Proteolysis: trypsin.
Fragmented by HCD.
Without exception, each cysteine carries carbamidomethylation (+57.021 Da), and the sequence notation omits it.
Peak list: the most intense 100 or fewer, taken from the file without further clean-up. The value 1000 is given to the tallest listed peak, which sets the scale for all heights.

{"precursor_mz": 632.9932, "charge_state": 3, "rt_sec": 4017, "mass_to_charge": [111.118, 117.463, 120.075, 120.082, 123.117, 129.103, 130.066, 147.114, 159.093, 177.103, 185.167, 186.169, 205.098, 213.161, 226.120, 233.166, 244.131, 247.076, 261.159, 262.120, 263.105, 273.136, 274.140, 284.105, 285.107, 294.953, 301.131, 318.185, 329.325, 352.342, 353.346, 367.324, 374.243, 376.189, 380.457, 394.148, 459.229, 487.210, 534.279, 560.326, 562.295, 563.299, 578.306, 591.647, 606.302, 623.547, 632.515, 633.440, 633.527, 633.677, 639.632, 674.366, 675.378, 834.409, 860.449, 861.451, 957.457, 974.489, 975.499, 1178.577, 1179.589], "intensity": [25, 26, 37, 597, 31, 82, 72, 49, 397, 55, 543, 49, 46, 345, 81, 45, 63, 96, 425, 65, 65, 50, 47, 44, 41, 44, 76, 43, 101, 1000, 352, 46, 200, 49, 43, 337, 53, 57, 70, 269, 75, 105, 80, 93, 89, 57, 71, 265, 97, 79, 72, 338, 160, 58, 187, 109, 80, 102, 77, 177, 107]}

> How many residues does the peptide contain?
A total of 15 residues.

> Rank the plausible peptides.
#1 IVMDFLGFNWNWINK (0.99)

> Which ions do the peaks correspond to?
120.082 imm. F
129.103 y1-H2O
147.114 y1
159.093 imm. W
177.103 int GF-CO
185.167 a2
186.169 a2 isotope
205.098 int GF
213.161 b2
244.131 y2-NH3
247.076 int MD
261.159 y2
262.120 int FN
263.105 int DF
273.136 int NW-CO
301.131 int NW
318.185 int FLG
374.243 y3
376.189 int DFL
394.148 int MDF
459.229 b4
487.210 int WNW
560.326 y4
578.306 a5
606.302 b5
674.366 y5
860.449 y6
861.451 y6 isotope
957.457 y7-NH3
974.489 y7
975.499 y7 isotope
1178.577 y9
1179.589 y9 isotope

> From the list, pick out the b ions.
b2, b4 and b5.

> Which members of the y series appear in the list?
y1, y2, y3, y4, y5, y6, y7 and y9.

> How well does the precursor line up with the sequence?
Since the calculated m/z is 632.9870, the error works out to +9.7 ppm.